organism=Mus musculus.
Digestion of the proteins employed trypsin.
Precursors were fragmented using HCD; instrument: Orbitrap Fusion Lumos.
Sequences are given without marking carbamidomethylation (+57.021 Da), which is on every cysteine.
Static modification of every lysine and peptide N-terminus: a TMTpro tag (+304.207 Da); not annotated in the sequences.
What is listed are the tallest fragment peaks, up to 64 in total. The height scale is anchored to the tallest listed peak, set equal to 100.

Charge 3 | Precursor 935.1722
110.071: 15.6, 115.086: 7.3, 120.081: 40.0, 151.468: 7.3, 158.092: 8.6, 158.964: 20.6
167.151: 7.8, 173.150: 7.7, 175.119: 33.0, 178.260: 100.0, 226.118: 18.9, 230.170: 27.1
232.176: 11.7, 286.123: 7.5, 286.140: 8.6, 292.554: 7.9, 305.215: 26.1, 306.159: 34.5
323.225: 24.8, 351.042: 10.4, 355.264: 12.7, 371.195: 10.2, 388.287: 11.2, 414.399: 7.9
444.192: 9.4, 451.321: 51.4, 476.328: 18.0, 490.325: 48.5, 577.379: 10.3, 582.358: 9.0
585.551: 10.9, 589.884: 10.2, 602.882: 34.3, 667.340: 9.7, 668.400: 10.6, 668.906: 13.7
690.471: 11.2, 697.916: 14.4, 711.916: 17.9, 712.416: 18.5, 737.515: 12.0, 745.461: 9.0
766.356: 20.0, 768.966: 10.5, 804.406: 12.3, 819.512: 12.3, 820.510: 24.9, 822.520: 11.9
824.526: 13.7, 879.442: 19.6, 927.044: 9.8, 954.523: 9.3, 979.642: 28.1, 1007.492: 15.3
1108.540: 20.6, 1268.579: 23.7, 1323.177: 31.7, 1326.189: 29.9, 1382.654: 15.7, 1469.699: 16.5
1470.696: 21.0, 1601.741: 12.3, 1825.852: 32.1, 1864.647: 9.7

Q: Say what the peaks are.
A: {"y1-NH3": 158.092, "y1": 175.119, "intact tag": 305.215, "y2": 306.159, "int(PQMS)": 444.192, "b3(2+)": 490.325, "b5(2+)": 602.882, "b6(2+)": 668.400, "b6(2+) M+1": 668.906, "b7(2+)": 711.916, "b7(2+) M+1": 712.416, "b1": 737.515, "y6": 766.356, "y7": 879.442, "b3": 979.642, "y8": 1007.492, "y9": 1108.540, "y10": 1268.579}

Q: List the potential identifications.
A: KLEPQMSLCTQISMLEMR
Conf.: 0.99

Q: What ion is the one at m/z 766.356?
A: m/z 766.356 is identified as y6, representing the last 6 residues (SMLEMR), charge 1+.

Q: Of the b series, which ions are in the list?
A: b1, b3, b5, b6 and b7.